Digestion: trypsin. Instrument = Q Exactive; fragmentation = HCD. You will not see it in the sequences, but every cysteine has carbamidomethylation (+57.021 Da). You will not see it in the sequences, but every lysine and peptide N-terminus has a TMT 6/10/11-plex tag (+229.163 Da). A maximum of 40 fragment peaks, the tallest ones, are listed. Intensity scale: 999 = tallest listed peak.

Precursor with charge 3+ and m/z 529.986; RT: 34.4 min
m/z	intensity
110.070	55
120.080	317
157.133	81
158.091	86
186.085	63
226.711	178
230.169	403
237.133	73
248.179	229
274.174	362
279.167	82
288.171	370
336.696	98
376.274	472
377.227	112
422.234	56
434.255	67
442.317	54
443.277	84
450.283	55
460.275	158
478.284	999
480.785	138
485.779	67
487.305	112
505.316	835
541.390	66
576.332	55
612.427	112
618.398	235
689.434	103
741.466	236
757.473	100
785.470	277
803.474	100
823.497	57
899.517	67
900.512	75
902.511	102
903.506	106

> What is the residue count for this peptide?
Number of residues: 10.

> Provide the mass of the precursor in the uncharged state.
1586.936 Da, calculated as (m/z − 1.00728) × 3.

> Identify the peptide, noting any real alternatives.
  FTPPLNAIEK (0.99)

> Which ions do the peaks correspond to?
376.274 -> y1, 505.316 -> y2, 618.398 -> y3, 689.434 -> y4, 803.474 -> y5, 478.284 -> b2, 785.470 -> b5, 899.517 -> b6, 487.305 -> y2-18, 460.275 -> b2-18, 757.473 -> a5, 158.091 -> internal NA-28, 186.085 -> internal NA, 422.234 -> internal PPLN, 120.080 -> immonium F, 230.169 -> intact tag, 900.512 -> b6 M+1

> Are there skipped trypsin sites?
No.

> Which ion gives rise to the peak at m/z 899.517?
The ion at m/z 899.517 is b6, corresponding to the first 6 residues (FTPPLN), charge 1+.

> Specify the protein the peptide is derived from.
Histone acetyltransferase type B catalytic subunit (HAG2, Q9FJT8), residues 332 to 341 (other genes whose proteins hold it: 3).